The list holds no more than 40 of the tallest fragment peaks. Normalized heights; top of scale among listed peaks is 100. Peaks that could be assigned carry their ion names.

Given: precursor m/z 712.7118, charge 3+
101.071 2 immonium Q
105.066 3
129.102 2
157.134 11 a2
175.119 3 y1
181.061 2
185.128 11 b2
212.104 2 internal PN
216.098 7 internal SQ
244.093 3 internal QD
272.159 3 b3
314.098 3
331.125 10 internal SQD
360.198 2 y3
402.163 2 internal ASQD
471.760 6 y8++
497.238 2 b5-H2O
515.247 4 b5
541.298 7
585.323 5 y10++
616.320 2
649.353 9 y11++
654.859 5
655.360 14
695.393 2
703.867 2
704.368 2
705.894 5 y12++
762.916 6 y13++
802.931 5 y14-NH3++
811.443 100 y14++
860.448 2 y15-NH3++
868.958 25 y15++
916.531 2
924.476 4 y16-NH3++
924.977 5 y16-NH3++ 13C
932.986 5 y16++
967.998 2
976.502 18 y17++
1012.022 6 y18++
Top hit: LASQDPNLQNIPVRTEQGR
Reliability: very high
Mods: none
Elemental formula: C89H150N30O31
Mass error: +2.5 ppm
From protein: DNA polymerase I (polA, B2UNN5)
Location: 686-704
Taxon: Akkermansia muciniphila
Residues whose order the peaks leave open: N10-I11, P12-E16, Q17-G18

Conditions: Source species: Akkermansia muciniphila ATCC BAA-835. The sample: strain: MucT (ATCC BAA-835); material: cells; medium: basal medium; treatment: vehicle control; time: 21 h. Peptides were generated by digestion with trypsin. Data were collected with HCD fragmentation on Orbitrap Exploris 480.